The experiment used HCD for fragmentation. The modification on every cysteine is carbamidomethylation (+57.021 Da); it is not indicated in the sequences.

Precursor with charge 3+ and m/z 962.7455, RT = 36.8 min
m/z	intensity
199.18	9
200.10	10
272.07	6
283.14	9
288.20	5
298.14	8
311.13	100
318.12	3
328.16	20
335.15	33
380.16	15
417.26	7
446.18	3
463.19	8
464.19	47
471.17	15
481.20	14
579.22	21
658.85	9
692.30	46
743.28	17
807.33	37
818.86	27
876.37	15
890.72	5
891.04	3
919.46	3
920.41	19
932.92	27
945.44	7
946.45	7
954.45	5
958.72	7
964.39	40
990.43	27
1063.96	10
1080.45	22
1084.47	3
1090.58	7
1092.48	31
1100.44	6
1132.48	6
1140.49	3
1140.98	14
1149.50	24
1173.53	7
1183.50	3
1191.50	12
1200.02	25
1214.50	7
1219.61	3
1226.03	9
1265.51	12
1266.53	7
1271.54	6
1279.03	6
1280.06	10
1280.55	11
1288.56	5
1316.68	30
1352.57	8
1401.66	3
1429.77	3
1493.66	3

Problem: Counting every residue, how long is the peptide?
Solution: The peptide has 24 residues.

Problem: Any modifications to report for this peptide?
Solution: No reportable modification.

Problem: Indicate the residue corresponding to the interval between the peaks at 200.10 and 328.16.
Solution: Subtraction gives 128.06, which matches the residue mass of glutamine (Q) (128.06).

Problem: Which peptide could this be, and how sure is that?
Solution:
1. QAQCTNGFDLDRQSGQCLDIDECR (99%)

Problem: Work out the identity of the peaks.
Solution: y2 at 335.15 | y3 at 464.19 | y4 at 579.22 | y5 at 692.30 | y6 at 807.33 | y7 at 920.41 | y8 at 1080.45 | y11 at 1352.57 | y13^2+ at 818.86 | y14^2+ at 876.37 | y15^2+ at 932.92 | y16^2+ at 990.43 | y17^2+ at 1063.96 | y18^2+ at 1092.48 | y19^2+ at 1149.50 | y20^2+ at 1200.02 | b2 at 200.10 | b3 at 328.16 | y2-17 at 318.12 | y3-18 at 446.18 | y19-18^2+ at 1140.49 | y19-17^2+ at 1140.98 | y20-17^2+ at 1191.50 | b3-17 at 311.13 | b4-17 at 471.17 | b7-17 at 743.28

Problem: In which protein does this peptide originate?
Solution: Fibulin-5 (FBLN5, Q9UBX5), residues 24 to 47.

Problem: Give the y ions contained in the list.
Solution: y2, y3, y4, y5, y6, y7, y8, y11, y13, y14, y15, y16, y17, y18, y19 and y20.

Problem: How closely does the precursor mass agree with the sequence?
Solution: Referenced to the computed m/z of 962.7448, the error is +0.7 ppm.

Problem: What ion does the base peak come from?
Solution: It is b3-17 at m/z 311.13: the first 3 residues (QAQ), charge 1+ after loss of ammonia.